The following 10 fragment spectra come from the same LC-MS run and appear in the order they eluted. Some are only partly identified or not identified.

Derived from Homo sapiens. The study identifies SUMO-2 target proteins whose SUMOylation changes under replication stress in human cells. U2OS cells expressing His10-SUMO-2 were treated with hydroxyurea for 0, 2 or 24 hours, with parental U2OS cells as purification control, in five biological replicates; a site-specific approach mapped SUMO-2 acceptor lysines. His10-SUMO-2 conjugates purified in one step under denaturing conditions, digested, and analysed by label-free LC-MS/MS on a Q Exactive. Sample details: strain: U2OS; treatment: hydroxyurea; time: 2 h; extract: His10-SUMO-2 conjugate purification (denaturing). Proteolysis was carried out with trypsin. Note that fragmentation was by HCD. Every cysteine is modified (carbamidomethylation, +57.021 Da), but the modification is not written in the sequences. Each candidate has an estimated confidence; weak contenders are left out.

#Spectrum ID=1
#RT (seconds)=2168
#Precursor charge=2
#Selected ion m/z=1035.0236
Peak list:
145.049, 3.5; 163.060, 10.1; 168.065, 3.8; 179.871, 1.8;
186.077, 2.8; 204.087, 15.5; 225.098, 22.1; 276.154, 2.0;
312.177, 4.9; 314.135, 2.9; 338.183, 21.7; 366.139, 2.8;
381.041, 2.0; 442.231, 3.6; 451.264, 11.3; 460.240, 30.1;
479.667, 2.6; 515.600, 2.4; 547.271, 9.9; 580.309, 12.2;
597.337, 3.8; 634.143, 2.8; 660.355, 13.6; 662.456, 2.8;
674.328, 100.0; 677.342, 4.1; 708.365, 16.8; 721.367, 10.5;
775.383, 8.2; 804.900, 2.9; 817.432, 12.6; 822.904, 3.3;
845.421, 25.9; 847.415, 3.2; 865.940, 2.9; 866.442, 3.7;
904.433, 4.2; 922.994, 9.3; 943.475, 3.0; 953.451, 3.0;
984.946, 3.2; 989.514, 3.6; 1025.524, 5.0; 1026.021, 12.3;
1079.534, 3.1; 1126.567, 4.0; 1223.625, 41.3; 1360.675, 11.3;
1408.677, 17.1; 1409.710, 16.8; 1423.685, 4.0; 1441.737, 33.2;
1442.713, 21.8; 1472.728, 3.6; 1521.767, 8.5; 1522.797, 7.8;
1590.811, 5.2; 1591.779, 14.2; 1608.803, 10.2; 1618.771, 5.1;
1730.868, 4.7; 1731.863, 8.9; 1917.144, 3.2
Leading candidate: SHILEQHPHTLDLSPSEK as its M+1 isotope
Probability: 90%
Intensity explained: 54% | Backbone bonds with an ion: 13 of 17 | Organism: Homo sapiens | Residues the ladder does not order: S1-H2, T10-L11, P15-S16, E17-K18
Assignments: 225.098 b2, 276.154 y2, 314.135 int PSE, 338.183 b3, 442.231 y4-H2O, 451.264 b4, 460.240 y4, 547.271 y5, 580.309 b5, 660.355 y6, 708.365 b6, 775.383 y7, 804.900 b14^2, 817.432 a7, 845.421 b7, 865.940 y15^2, 866.442 y15^2 13C, 989.514 y9, 1025.524 precursor-H2O^2, 1026.021 precursor-NH3^2, 1079.534 b9, 1126.567 y10, 1223.625 y11, 1360.675 y12, 1408.677 b12, 1521.767 b13, 1590.811 b14-H2O, 1591.779 b14-NH3, 1608.803 b14, 1730.868 y15, 1731.863 y15 13C

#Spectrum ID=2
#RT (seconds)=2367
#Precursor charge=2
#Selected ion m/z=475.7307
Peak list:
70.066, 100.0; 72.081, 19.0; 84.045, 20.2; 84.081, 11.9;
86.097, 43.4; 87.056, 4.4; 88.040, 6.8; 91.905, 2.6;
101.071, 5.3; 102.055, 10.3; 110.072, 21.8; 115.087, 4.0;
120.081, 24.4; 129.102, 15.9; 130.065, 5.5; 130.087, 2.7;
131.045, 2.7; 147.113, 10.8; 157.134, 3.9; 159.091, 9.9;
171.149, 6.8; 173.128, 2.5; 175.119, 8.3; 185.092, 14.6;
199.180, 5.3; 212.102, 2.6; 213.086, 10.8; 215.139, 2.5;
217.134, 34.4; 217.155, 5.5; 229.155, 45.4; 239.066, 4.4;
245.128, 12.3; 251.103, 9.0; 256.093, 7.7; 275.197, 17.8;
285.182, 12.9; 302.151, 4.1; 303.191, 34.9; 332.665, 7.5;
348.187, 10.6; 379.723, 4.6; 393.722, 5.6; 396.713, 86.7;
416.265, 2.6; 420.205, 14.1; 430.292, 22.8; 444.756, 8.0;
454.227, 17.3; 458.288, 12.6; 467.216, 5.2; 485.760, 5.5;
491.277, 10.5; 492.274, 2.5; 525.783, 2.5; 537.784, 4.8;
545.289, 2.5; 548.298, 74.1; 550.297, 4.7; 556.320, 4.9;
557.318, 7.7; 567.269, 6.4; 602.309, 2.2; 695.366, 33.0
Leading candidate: [Carbamyl]-DPFGGMRK
Probability: 99%
Error: +3.0 ppm | Intensity explained: 44% | Backbone bonds with an ion: 5 of 7 | Organism: Homo sapiens | Residues the ladder does not order: G5-R7
Assignments: 70.066 Imm-P, 84.081 Imm-K-NH3, 88.040 Imm-D, 120.081 Imm-F, 129.102 y1-H2O, 130.087 y1-NH3, 131.045 a1, 147.113 y1, 256.093 b2, 302.151 int PFG, 348.187 y6^2, 396.713 y7^2, 467.216 precursor-NH3^2, 491.277 y4, 548.298 y5, 695.366 y6

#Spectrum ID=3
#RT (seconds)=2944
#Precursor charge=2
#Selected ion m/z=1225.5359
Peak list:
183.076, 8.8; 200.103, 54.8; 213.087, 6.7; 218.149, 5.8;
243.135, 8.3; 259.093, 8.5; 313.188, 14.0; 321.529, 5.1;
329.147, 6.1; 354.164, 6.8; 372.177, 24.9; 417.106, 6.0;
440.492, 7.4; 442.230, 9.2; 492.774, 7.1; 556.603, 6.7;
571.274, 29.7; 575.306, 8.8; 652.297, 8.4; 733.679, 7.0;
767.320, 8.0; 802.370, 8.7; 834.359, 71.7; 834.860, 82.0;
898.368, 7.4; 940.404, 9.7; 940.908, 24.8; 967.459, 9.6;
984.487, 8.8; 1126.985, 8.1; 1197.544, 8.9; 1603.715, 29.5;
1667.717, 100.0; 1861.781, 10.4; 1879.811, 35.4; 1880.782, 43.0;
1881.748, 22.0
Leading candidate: AQIEEPDPPEM[Oxidation]ETSLDSSEMAK
Probability: 90%
Error: +2.4 ppm | Intensity explained: 74% | Backbone bonds with an ion: 9 of 21 | Organism: Homo sapiens | Residues the ladder does not order: A1-Q2, P6-D7, P8-M11, E12-L15, S17-M20, A21-K22
Assignments: 183.076 b2-NH3, 200.103 b2, 213.087 int PD, 218.149 y2, 243.135 int IE, 259.093 int EE, 313.188 b3, 354.164 int IEE-H2O, 372.177 int IEE, 442.230 b4, 571.274 b5, 652.297 y6, 767.320 y7, 834.359 y15^2, 834.860 y15^2 13C, 940.404 y17^2, 1197.544 y11, 1603.715 y15-CH4SO, 1667.717 y15, 1861.781 y17-H2O, 1879.811 y17

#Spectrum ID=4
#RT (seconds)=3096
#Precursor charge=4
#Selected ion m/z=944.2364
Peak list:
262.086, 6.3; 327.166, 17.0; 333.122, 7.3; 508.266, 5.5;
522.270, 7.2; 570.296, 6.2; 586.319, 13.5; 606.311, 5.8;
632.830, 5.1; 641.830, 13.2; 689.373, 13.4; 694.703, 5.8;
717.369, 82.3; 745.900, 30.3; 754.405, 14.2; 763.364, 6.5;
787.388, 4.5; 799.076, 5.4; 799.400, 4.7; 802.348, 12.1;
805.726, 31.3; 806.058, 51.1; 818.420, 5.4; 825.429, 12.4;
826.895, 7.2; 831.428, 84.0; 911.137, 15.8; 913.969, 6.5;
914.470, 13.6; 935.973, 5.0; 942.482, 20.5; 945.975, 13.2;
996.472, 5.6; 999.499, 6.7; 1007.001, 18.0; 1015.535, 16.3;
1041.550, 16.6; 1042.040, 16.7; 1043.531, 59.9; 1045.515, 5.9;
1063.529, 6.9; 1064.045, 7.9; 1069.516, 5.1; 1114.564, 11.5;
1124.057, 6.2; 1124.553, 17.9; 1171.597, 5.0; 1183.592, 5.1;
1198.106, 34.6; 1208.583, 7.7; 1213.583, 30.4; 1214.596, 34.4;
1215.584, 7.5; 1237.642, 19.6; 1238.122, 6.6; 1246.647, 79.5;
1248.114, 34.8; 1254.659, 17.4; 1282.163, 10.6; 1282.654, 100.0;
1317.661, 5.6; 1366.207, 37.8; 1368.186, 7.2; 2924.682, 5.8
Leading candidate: GRTPSAFPQTPAAPPATLGEGSADTEDRKLPAPGADVK
Probability: 90%
Error: +3.8 ppm | Intensity explained: 62% | Backbone bonds with an ion: 13 of 37 | Organism: Homo sapiens | Residues the ladder does not order: G1-A6, P8-Q9, P15-T17, G19-E20, G21-L30, P31-A32, P33-K38
Assignments: 327.166 int PQT, 522.270 b10^2, 570.296 b6, 586.319 y6, 606.311 b12^2, 632.830 b13-H2O^2, 641.830 b13^2, 689.373 y13-H2O^2, 717.369 b7, 754.405 y8, 799.076 y24^3, 831.428 y25^3, 911.137 y28^3, 913.969 y18^2, 914.470 y18^2 13C, 942.482 b9, 1007.001 y20^2, 1015.535 a10, 1043.531 b10, 1063.529 y21^2, 1198.106 y24^2, 1237.642 y25-H2O^2, 1238.122 y25-NH3^2, 1246.647 y25^2, 1254.659 a13, 1282.163 y26^2, 1282.654 b13, 1317.661 y27^2, 1366.207 y28^2

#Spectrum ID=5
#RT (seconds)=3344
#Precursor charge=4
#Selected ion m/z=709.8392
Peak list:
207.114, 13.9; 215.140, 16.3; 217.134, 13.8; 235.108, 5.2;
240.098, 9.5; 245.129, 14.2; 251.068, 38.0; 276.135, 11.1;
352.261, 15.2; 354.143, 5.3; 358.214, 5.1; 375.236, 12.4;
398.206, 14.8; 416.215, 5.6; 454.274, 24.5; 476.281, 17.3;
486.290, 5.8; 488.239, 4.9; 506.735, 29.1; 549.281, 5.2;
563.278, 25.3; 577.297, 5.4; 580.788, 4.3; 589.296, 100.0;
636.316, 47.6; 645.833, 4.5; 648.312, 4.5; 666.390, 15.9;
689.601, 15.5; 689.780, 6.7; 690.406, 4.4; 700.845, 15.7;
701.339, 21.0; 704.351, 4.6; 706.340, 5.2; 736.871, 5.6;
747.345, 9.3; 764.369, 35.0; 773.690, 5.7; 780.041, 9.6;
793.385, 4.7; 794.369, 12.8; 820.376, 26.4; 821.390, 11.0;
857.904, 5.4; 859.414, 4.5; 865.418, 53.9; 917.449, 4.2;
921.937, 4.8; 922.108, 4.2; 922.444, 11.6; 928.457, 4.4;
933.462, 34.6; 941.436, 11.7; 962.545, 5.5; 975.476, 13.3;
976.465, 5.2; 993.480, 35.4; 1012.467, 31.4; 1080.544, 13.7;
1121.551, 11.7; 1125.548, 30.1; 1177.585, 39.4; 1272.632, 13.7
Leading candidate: SFVAHHDFALFQANEQQTQCTSLR as its M+1 isotope
Probability: 90%
Intensity explained: 47% | Backbone bonds with an ion: 15 of 23 | Organism: Homo sapiens | Residues the ladder does not order: S1-F2, V3-D7, A13-N14, S22-R24
Assignments: 207.114 a2, 235.108 b2, 276.135 int FQ, 358.214 y3-NH3, 375.236 y3, 476.281 y4, 488.239 y8-H2O^2, 506.735 b9^2, 563.278 b10^2, 636.316 y5, 700.845 b12^2, 747.345 y6-NH3, 764.369 y6, 793.385 b14^2, 794.369 b7, 857.904 b15^2, 865.418 y7, 921.937 b16^2, 922.444 b16^2 13C, 941.436 b8, 975.476 y8-H2O, 976.465 y8-NH3, 993.480 y8, 1012.467 b9, 1121.551 y9, 1125.548 b10, 1272.632 b11

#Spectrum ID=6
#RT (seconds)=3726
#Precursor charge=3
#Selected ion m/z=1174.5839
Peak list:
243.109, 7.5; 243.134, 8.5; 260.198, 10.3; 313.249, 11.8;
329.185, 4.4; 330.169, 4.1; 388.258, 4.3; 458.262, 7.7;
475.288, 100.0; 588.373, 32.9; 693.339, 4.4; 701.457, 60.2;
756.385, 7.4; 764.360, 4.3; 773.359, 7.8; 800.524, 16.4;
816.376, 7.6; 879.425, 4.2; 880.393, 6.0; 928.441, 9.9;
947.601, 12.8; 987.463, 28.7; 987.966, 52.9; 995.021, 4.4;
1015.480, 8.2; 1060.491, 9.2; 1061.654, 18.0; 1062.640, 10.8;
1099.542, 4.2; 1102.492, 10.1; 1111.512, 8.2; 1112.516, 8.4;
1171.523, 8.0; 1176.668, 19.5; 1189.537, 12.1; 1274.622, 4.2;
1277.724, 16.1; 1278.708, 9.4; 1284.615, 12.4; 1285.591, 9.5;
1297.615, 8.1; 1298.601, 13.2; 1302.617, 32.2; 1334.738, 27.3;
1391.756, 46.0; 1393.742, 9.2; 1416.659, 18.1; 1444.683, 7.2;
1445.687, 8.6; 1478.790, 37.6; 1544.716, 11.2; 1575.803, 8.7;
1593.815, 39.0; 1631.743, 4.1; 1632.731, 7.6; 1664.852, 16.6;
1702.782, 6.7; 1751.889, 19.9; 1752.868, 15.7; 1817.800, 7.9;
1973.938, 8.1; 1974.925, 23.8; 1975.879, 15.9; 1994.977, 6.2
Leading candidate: PKLESKPSN[Deamidated]GDSSSINQSADSGGTDNFVLISQLK
Probability: 50%
Next best: PKLESKPSNGDSSSIN[Deamidated]QSADSGGTDNFVLISQLK (confidence 15%); PKLESKPSNGDSSSINQ[Deamidated]SADSGGTDNFVLISQLK (confidence 15%); PKLESKPSNGDSSSINQSADSGGTDNFVLISQLK as its M+1 isotope (confidence 5%)
Organism: Homo sapiens
Assignments under the best match: 243.109 int NQ, 243.134 int LE, 260.198 y2, 329.185 int ISQ, 330.169 int LES, 388.258 y3, 458.262 y4-NH3, 475.288 y4, 588.373 y5, 701.457 y6, 800.524 y7, 947.601 y8, 1099.542 y32^3, 1176.668 y10, 1277.724 y11, 1334.738 y12, 1391.756 y13, 1478.790 y14, 1575.803 y15-H2O, 1593.815 y15, 1664.852 y16, 1751.889 y17

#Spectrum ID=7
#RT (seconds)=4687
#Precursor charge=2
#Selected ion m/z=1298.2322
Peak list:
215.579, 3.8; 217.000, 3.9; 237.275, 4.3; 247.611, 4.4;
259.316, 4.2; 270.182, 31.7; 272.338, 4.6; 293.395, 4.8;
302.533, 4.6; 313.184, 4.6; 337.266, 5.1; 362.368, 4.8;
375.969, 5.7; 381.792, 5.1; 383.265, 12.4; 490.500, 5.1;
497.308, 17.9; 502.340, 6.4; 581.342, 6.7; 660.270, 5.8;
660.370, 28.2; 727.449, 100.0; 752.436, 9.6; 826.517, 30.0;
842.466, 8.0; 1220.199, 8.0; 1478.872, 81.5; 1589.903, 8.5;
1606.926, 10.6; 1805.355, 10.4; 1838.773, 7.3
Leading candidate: [Carbamyl]-IIINYSLEQPSQLQVVPQNLKK
Probability: 90%
Error: +2.6 ppm | Intensity explained: 78% | Backbone bonds with an ion: 10 of 21 | Organism: Homo sapiens | Residues the ladder does not order: S6-E8, P10-V15, P17-Q18, N19-K22
Assignments: 270.182 b2, 383.265 b3, 497.308 b4, 502.340 y4, 581.342 int PQNLK, 660.370 b5, 727.449 y6, 826.517 y7, 842.466 b7-H2O, 1220.199 y21^2, 1478.872 y13, 1589.903 y14-NH3, 1606.926 y14

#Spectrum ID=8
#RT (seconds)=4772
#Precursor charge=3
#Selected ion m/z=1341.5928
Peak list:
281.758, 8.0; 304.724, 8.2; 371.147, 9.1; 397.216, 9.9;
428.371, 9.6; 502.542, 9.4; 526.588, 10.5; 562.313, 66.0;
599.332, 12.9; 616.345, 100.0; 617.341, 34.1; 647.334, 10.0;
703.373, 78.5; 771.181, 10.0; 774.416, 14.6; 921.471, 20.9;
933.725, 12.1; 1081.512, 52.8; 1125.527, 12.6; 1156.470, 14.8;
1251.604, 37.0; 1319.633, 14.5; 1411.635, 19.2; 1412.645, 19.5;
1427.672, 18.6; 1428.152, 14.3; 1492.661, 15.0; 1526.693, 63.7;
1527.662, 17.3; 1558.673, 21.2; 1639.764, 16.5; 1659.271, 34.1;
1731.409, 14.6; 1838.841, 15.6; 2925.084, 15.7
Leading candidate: SSSSTEQSLMMGLRVEDGAQ[Deamidated]QCLDCGLCFASPGSLSR
Probability: 45%
Next best: SSSSTEQSLMMGLRVEDGAQQ[Deamidated]CLDCGLCFASPGSLSR (confidence 35%)
The peaks do not settle the modification site.
Organism: Homo sapiens
Assignments under the best match: 616.345 y6, 703.373 y7, 774.416 y8, 921.471 y9, 1081.512 y10, 1251.604 y12, 1411.635 y13, 1412.645 y13 13C, 1427.672 y26^2, 1526.693 y14, 1558.673 y28^2, 1639.764 y15, 1838.841 b17

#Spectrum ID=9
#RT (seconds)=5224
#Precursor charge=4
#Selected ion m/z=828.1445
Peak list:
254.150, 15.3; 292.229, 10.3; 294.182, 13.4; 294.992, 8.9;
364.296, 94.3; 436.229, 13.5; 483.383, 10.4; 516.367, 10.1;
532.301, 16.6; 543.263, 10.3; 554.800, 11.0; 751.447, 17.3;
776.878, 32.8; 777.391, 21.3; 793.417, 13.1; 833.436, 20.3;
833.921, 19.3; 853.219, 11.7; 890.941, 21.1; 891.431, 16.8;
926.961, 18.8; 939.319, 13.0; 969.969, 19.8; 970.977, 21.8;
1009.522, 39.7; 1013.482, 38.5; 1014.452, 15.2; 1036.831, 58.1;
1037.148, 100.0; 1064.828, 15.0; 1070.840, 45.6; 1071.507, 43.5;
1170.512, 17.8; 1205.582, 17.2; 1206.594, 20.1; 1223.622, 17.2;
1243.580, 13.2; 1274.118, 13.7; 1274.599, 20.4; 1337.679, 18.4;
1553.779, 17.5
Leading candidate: VTAEDFVHDVEQSADISQNDVEETSRIFK as its M+1 isotope
Probability: 85%
Intensity explained: 36% | Backbone bonds with an ion: 14 of 28 | Organism: Homo sapiens | Residues the ladder does not order: V1-T2, A3-V7, V10-Q12, S13-A14, S17-Q18, T24-I27, F28-K29
Assignments: 254.150 b3-H2O, 294.182 y2, 554.800 y9^2, 751.447 y6, 776.878 y13^2, 833.436 y14^2, 890.941 y15^2, 969.969 y17^2, 1009.522 y8, 1014.452 b9, 1036.831 y27^3, 1205.582 y21^2, 1206.594 y10-NH3, 1223.622 y10, 1274.118 y22^2, 1337.679 y11

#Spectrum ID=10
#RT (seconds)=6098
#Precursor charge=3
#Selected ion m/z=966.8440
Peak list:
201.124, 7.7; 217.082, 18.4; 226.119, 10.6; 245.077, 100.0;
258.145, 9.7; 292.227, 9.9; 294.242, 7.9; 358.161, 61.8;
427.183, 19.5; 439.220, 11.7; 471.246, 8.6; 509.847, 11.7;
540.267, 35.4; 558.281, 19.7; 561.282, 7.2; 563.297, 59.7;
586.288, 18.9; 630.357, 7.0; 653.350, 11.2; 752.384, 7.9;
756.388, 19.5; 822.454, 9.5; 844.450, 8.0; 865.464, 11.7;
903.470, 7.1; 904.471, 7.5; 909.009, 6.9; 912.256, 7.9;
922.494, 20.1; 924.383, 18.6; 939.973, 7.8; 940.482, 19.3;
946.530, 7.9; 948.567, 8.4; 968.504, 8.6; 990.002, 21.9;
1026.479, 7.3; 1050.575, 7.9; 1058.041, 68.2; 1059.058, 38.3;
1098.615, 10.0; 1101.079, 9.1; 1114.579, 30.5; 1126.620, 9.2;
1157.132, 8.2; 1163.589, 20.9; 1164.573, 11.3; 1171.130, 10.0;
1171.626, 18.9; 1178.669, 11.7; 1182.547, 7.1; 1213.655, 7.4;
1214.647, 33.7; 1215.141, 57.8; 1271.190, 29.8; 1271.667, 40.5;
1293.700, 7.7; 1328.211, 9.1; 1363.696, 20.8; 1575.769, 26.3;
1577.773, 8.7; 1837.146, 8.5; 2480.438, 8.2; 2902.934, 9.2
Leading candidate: DEILSLIHVFRPDISPYFGLFYEK
Probability: 99%
Error: +3.4 ppm | Intensity explained: 59% | Backbone bonds with an ion: 14 of 23 | Organism: Homo sapiens | Residues the ladder does not order: D1-E2, H8-V9, F10-R11, P12-D13, I14-S15, P16-Y17, G19-L20, Y22-K24
Assignments: 201.124 int LS, 217.082 a2, 245.077 b2, 258.145 y2-H2O, 358.161 b3, 439.220 y3, 471.246 b4, 540.267 b5-H2O, 558.281 b5, 586.288 y4, 653.350 b6-H2O, 756.388 y6, 903.470 y7, 904.471 y7 13C, 939.973 y15^2, 990.002 b17-NH3^2, 1058.041 y17^2, 1114.579 y18^2, 1157.132 b20^2, 1163.589 y9, 1171.130 y19^2, 1171.626 y19^2 13C, 1214.647 y20^2, 1215.141 y20^2 13C, 1271.190 y21^2, 1363.696 y11, 1575.769 y13